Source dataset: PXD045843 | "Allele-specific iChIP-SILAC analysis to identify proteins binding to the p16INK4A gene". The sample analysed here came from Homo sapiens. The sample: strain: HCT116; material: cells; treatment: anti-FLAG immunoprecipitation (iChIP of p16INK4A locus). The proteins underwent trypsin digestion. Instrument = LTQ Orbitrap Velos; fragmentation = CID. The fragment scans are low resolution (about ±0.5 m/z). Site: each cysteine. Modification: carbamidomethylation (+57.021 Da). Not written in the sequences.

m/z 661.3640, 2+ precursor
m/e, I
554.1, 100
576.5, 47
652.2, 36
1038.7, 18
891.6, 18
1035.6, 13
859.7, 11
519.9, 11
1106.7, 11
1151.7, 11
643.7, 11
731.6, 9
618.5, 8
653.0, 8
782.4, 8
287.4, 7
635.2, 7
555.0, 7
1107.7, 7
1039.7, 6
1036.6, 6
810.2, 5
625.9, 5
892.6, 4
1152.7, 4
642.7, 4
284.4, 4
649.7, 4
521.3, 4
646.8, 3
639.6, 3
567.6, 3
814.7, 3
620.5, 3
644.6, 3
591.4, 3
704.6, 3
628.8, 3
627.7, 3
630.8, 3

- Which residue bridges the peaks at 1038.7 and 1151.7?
  The difference is 113.0, which corresponds to leucine or isoleucine (L/I), residue mass 113.1.

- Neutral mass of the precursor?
  1320.713 Da, the result of (m/z minus 1.00728) times 2.

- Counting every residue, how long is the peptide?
  It has 11 residues.

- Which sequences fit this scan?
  {"AVLFCLSEDK(+6.02)K(+6.02)": 0.99}

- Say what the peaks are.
  b3+ (284.4), y2+ (287.4), y8++ (519.9), y9++ (576.5), b5+ (591.4), y5+ (618.5), y10++ (625.9), precursor-H2O++ (652.2), b6+ (704.6), y6+ (731.6), y7+ (891.6), b9+ (1035.6), b9+ isotope (1036.6), y8+ (1038.7), y8+ isotope (1039.7), y9+ (1151.7)